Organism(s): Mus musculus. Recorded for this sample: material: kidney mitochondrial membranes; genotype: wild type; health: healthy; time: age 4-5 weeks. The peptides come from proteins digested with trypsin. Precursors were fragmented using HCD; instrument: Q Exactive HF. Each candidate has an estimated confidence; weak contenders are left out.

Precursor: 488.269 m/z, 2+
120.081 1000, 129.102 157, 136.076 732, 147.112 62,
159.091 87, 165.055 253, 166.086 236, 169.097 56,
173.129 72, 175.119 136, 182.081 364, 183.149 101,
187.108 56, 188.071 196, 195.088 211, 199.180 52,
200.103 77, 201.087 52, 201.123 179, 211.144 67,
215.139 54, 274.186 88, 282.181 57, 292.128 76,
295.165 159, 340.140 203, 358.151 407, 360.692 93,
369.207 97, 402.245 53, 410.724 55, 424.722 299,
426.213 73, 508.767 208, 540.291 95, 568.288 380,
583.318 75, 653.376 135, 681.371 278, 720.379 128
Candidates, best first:
1. HGYPLILY | 99%
Molecular formula: C49H70N10O11 | Monoisotopic mass: 974.5226 Da | Backbone bonds with an ion: 5 of 7 | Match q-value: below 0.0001 | Measured neutral mass: 974.523 Da | Peptide ends: one end was not made by the enzyme | Order not shown by the fragments: H1-G2, P4-L5
Assigned peaks: 136.076 Imm-Y, 182.081 y1, 195.088 b2, 295.165 y2, 340.140 b3-H2O, 358.151 b3, 540.291 a5, 568.288 b5, 653.376 a6, 681.371 b6